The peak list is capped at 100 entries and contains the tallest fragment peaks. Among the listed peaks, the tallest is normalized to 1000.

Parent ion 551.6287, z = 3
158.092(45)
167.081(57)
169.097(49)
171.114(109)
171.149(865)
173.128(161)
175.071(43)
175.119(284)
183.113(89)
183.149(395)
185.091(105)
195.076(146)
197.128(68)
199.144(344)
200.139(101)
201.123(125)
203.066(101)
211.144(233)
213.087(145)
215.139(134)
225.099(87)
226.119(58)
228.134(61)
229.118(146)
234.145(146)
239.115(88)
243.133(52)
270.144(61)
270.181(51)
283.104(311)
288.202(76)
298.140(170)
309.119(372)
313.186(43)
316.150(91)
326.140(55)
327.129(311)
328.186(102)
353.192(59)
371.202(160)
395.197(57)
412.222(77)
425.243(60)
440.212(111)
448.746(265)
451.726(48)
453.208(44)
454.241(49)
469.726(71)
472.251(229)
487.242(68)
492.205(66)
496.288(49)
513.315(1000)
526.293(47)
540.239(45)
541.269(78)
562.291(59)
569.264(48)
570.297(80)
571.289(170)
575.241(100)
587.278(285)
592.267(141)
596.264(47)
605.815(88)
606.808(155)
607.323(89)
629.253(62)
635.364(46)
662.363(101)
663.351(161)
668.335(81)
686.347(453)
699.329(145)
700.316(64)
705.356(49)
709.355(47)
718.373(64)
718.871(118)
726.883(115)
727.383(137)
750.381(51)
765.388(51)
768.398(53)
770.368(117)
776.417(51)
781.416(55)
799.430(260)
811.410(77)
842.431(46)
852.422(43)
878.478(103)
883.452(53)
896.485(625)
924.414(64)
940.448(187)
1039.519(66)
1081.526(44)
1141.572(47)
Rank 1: VVEIAPAAHLDPQLR with an aluminium ion in place of three protons (+23.958 Da); the site is not settled
Confidence: 90%
What each peak is:
- y1-NH3, 158.092
- a2, 171.149
- y1, 175.119
- b2, 199.144
- y2, 288.202
- b3, 328.186
- y7²⁺, 451.726
- y8²⁺, 487.242
- y4-NH3, 496.288
- y4, 513.315
- y10-H2O²⁺, 562.291
- y10²⁺, 571.289
- y11²⁺, 606.808
- y12²⁺, 663.351
- y13-H2O²⁺, 718.871
- y6, 765.388
- y14-H2O²⁺, 768.398
- y10, 1141.572

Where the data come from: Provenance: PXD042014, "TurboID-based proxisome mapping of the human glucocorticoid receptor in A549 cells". Taxonomy: Homo sapiens. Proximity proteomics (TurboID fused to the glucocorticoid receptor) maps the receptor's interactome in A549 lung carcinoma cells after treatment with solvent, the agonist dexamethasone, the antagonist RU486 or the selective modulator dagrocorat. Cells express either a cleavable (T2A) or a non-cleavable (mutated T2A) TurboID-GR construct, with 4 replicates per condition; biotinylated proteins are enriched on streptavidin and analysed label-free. Experimental condition: strain: A549; material: cells; extract: streptavidin pull-down of biotinylated proteins. Proteolysis: trypsin. Acquired on Q Exactive HF with HCD.